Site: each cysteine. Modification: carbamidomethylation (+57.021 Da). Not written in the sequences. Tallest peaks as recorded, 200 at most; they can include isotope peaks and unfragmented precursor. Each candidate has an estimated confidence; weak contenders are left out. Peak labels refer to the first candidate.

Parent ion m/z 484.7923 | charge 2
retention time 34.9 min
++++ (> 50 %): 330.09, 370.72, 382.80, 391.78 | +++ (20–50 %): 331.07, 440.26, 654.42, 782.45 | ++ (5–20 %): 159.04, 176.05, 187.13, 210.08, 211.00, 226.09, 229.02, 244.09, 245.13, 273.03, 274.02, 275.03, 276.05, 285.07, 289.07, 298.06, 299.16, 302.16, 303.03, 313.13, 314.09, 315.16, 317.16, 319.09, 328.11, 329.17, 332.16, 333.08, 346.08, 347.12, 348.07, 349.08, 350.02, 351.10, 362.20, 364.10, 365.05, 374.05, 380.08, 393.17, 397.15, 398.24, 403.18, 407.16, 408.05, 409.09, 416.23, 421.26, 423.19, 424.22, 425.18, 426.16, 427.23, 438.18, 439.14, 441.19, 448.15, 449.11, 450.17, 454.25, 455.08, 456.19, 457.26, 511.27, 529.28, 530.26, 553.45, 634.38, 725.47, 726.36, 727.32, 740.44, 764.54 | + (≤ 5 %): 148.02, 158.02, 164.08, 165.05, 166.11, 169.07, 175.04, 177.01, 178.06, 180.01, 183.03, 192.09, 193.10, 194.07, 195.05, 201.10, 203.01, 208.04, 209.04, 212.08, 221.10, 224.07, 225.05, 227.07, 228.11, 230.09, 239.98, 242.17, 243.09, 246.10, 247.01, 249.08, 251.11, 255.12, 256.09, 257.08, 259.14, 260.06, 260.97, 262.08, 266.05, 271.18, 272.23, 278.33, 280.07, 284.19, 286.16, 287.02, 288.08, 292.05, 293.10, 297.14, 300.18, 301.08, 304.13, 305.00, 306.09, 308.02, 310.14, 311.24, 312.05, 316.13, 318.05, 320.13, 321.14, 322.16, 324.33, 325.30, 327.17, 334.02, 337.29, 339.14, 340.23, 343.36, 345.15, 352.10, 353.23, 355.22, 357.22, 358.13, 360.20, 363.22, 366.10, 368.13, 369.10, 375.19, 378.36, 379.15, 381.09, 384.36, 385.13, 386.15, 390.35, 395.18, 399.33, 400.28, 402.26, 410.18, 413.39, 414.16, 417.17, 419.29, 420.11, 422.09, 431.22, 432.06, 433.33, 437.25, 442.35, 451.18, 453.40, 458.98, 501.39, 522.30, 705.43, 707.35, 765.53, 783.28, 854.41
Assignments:
mz,ion
159.04,a2
169.07,b2-18
187.13,b2
244.09,y2
297.14,b3-18
298.06,b3-17
315.16,b3
391.78,y7^2+
416.23,b4
417.17,b4 isotope
440.26,y4
441.19,y4 isotope
511.27,b5-18
529.28,b5
553.45,y5
654.42,y6
782.45,y7
783.28,y7 isotope
Interpretation: SVQTLPVPK
Estimated confidence: confident, 99%
Calculated mass: 967.5702 Da
Precursor mass error: -0.2 ppm
Share of listed intensity explained: 20%
Bond coverage: 5 of 8
From protein: Chaperone DNAJ protein (TCDM_05671, V5AY81)
Species: Trypanosoma cruzi

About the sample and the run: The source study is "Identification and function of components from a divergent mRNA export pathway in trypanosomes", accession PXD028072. Species sampled: Trypanosoma cruzi Dm28c. Experimental condition: strain: Dm28c; treatment: pull-down bait TceIF4AIII. Peptides were produced with trypsin as the protease. Instrument for these spectra: LTQ Orbitrap XL ETD. Fragments were measured at unit resolution, so match them within 0.5 m/z.